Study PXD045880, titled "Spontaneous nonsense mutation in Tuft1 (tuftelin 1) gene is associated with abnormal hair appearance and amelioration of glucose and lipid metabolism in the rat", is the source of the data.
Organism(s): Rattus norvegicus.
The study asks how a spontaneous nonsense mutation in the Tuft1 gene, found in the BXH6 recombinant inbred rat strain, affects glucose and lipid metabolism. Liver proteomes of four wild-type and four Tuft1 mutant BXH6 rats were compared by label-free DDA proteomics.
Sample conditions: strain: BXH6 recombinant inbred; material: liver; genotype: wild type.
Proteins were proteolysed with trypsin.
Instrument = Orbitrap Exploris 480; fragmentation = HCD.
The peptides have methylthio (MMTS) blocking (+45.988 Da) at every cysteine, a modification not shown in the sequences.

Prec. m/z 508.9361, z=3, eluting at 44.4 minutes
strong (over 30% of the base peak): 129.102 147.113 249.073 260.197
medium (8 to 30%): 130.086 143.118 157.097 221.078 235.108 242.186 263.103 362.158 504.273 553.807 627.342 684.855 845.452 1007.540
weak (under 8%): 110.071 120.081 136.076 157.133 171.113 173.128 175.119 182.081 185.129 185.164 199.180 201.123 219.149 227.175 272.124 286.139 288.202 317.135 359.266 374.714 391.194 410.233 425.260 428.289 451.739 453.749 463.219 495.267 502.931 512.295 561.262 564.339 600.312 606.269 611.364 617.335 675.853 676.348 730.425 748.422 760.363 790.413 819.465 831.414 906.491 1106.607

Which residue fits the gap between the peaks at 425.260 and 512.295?
The peaks are 87.035 apart, matching serine (S) with residue mass 87.032.

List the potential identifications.
GVDFVTSAHVSHLR (prob. 0.99)

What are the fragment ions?
175.119,y1
288.202,y2
425.260,y3
512.295,y4
611.364,y5
748.422,y6
374.714,y6 2+
819.465,y7
410.233,y7 2+
906.491,y8
453.749,y8 2+
1007.540,y9
504.273,y9 2+
1106.607,y10
553.807,y10 2+
627.342,y11 2+
684.855,y12 2+
157.097,b2
272.124,b3
495.267,y4-NH3
676.348,y12-NH3 2+
129.102,a2
502.931,p-H2O 3+
463.219,int(DFVT)
110.071,imm. H
120.081,imm. F

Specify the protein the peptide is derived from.
Transmembrane protein 53 (Tmem53, A0ABK0L8W6), residues 261 to 274.